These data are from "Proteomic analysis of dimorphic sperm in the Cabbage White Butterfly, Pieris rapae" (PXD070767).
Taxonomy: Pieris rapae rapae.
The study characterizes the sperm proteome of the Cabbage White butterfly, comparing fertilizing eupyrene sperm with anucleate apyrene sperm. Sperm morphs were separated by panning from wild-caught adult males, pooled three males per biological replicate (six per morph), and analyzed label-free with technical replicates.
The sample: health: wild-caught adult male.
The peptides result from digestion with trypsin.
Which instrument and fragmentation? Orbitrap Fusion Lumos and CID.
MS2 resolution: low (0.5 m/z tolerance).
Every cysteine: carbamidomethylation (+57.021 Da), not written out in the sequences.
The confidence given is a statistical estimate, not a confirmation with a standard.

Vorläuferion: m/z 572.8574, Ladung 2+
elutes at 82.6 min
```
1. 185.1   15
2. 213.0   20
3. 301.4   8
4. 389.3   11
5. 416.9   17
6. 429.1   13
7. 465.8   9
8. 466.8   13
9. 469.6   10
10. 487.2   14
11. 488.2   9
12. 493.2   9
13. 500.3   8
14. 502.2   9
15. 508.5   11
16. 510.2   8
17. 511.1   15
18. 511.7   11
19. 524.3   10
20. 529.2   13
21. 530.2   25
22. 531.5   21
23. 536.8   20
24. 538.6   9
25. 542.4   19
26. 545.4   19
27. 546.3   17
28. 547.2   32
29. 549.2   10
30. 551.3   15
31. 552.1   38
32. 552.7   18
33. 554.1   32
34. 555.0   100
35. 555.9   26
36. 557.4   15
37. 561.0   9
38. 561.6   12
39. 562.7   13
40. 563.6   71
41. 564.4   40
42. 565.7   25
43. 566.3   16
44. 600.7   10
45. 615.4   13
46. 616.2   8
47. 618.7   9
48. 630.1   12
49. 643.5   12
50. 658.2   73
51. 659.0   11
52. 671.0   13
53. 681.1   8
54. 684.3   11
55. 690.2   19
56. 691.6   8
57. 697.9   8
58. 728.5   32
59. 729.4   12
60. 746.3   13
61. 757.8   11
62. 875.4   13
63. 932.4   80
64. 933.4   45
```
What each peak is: [(487.2, "y5"), (728.5, "y7 +LQ"), (875.4, "y8 +F"), (932.4, "y9 +G"), (466.8, "y9^2"), (213.0, "b2 +VL"), (530.2, "b5 +GFL"), (658.2, "b6 +Q"), (185.1, "a2"), (563.6, "parent-H2O^2"), (729.4, "y7 isotope"), (933.4, "y9 isotope")]
Candidate: VLGFLQAGVLK, confident, 99%
Modifications: none
Molecular formula: C55H93N13O13
Monoisotopic mass: 1143.7016 Da
Mass error: -1.2 ppm
Explained intensity: 33%
Bond coverage: 5 of 10
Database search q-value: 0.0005